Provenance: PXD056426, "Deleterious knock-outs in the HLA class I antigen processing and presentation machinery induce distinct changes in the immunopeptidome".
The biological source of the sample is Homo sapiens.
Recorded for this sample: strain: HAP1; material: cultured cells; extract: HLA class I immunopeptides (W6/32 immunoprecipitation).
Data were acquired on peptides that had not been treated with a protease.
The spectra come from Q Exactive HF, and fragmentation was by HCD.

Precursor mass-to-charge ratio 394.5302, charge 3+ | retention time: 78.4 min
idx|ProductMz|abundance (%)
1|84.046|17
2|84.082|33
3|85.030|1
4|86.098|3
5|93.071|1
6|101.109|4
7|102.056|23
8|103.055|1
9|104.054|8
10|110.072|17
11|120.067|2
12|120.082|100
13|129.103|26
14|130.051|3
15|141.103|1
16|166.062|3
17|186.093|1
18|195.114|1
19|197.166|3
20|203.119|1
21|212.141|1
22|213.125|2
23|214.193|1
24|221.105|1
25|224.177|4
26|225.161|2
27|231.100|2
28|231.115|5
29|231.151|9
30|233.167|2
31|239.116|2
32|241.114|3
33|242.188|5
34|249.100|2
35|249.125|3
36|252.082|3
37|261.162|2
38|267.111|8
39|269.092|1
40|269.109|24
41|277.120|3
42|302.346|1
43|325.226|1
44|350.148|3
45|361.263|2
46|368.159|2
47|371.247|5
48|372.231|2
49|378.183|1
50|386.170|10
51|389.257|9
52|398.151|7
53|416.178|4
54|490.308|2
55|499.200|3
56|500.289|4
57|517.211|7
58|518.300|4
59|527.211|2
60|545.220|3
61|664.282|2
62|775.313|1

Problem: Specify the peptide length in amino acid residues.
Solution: Its length is 9 residues.

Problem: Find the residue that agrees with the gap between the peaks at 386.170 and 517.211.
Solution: Here the gap is 131.041, a match for methionine (M) with its residue mass of 131.040.

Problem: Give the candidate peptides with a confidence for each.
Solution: KLFEFMHET
Probability correct: 0.99

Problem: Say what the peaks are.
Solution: 84.046 imm(E-18), 84.082 imm(K-17), 86.098 imm(L/I), 101.109 a1, 102.056 y1-18, 104.054 imm(M), 110.072 imm(H), 120.067 y1, 120.082 imm(F), 214.193 a2, 224.177 b2-18, 225.161 b2-17, 231.100 y2-18, 233.167 LF-28 internal, 239.116 HE-28 internal, 241.114 MH-28 internal, 242.188 b2, 249.100 HE-18 internal, 249.125 FE-28 internal, 261.162 LF internal, 267.111 HE internal, 269.109 MH internal, 277.120 FE internal, 361.263 a3, 368.159 y3-18, 371.247 b3-18, 372.231 b3-17, 386.170 y3, 389.257 b3, 398.151 MHE internal, 416.178 FMH internal, 490.308 a4, 499.200 y4-18, 500.289 b4-18, 517.211 y4, 518.300 b4, 545.220 EFMH internal, 664.282 y5, 775.313 y6-18

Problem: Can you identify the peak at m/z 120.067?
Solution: m/z 120.067 is identified as y1, representing the last residue (T), charge 1+.

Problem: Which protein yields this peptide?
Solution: Exportin-1 (XPO1, O14980), residues 568 to 576.

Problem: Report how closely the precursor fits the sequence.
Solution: A theoretical m/z of 394.5268 puts the error at +8.5 ppm.

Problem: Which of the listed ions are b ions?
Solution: b2, b3 and b4.